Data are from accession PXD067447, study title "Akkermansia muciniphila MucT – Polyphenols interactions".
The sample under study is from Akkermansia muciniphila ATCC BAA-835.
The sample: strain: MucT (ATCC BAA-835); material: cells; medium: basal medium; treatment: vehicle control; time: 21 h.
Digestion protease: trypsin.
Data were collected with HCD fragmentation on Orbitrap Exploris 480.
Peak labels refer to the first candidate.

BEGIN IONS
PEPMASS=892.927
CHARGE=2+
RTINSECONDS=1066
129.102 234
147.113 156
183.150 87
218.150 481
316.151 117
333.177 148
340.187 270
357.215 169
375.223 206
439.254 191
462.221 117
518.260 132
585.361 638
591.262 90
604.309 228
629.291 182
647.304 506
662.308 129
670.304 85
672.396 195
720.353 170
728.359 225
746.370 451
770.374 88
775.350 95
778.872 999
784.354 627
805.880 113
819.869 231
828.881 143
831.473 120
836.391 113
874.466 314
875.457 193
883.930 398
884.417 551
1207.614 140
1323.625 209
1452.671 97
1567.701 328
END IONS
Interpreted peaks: y1 147.113; y2 218.150; y3 333.177; y4 462.221; y5 591.262; y6 662.308; y10 1207.614; y10++ 604.309; y13++ 778.872; y14++ 836.391; b3 316.151; b11 1323.625; b12 1452.671; b13 1567.701; b13++ 784.354; b14++ 819.869; y1-H2O 129.102; b13-H2O++ 775.350; p-H2O++ 883.930; p-NH3++ 884.417
Interpretation: LDSFDKNRFAEEDAK (very high)
Bonds covered: 10 of 14